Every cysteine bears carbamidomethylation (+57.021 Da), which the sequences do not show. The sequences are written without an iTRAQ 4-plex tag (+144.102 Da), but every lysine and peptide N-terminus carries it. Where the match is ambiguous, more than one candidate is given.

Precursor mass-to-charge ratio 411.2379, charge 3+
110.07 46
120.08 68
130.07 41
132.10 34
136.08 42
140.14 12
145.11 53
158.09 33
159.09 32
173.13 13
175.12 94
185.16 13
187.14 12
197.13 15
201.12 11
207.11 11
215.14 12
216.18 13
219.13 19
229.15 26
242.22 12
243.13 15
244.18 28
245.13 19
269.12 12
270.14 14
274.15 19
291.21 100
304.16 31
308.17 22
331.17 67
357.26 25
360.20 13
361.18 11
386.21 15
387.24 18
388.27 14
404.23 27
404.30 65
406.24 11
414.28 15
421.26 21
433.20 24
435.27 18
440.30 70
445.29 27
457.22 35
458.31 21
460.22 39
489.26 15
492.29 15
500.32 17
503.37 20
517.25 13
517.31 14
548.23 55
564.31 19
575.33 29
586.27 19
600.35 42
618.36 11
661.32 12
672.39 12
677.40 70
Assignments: 145.11 is whole tag, 158.09 is y1-NH3, 175.12 is y1, 216.18 is a1, 244.18 is b1, 304.16 is y2, 357.26 is b2, 433.20 is y3, 440.30 is b3-H2O, 458.31 is b3, 548.23 is y4, 661.32 is y5
Peptide call: VITLIDEER - high
PTMs: only the fixed ones | Molecular formula: C51[13C]3H94N13[15N]O18 | Calculated monoisotopic mass: 1230.6942 Da | Bond coverage: 8 of 8 | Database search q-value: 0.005 | Source protein: Thioredoxin domain-containing protein 3 (Nme8, Q715T0) | Residues: 110-118

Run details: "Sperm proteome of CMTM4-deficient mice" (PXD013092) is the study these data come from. Sample organism: Mus musculus. Sample details: material: sperm; itraq mix: Cmtm4 knockout and wild type. The proteins had been digested by trypsin. Instrument used: Q Exactive.